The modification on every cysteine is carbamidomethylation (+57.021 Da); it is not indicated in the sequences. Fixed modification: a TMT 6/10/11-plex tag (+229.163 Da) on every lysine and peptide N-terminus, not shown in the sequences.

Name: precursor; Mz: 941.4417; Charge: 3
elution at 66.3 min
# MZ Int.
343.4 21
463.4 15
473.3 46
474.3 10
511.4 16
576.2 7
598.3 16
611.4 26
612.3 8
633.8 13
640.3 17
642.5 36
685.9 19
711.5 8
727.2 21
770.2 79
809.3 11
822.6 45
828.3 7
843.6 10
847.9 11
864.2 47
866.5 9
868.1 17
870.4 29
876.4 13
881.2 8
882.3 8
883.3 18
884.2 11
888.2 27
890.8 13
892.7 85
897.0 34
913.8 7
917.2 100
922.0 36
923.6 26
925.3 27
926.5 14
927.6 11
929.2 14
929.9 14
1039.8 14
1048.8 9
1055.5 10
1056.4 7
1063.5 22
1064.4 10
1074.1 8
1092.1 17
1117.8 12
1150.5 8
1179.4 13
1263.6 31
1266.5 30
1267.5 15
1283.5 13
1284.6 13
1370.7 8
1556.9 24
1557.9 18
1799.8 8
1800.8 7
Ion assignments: y2+ = 473.3; y3+ = 640.3; y5+ = 828.3; y6+ = 925.3; y6++ = 463.4; y8+ = 1179.4; y9+ = 1266.5; b1+ = 343.4; b3+ = 511.4; b4+ = 598.3; b9+ = 1055.5; b11+ = 1283.5; b11++ = 642.5; b12+ = 1370.7; b12++ = 685.9; b14+ = 1556.9; b15++ = 822.6; b19++ = 1048.8; b20++ = 1092.1; b17-H3PO4+ = 1799.8; y4+ or y11++ = 727.2; y12++ or b14-H2O++ = 770.2; y2+ 13C = 474.3; b9+ 13C = 1056.4; y9+ 13C = 1267.5; b14+ 13C = 1557.9; b17-H3PO4+ 13C = 1800.8
What it could be:
1. LPASPSGSEDLSSVSSS[Phospho]PTSS[Phospho]PK (80%)
2. LPASPSGSEDLSSVSS[Phospho]SPTSS[Phospho]PK (10%)
Protein match: KAT8 regulatory NSL complex subunit 3 (KANSL3, Q9P2N6); Protein positions: 520-542; Species: Homo sapiens

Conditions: Taxonomy: Homo sapiens. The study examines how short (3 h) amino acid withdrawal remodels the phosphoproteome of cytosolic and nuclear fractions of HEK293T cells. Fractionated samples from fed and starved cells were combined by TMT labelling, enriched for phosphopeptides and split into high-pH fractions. Sample conditions: strain: HEK293T; material: cells; extract: phosphopeptide enrichment (Fe-NTA); fraction: 4. The proteins were cleaved with trypsin. The spectra come from Orbitrap Fusion Lumos, and fragmentation was by CID. Fragment tolerance: 0.5 m/z.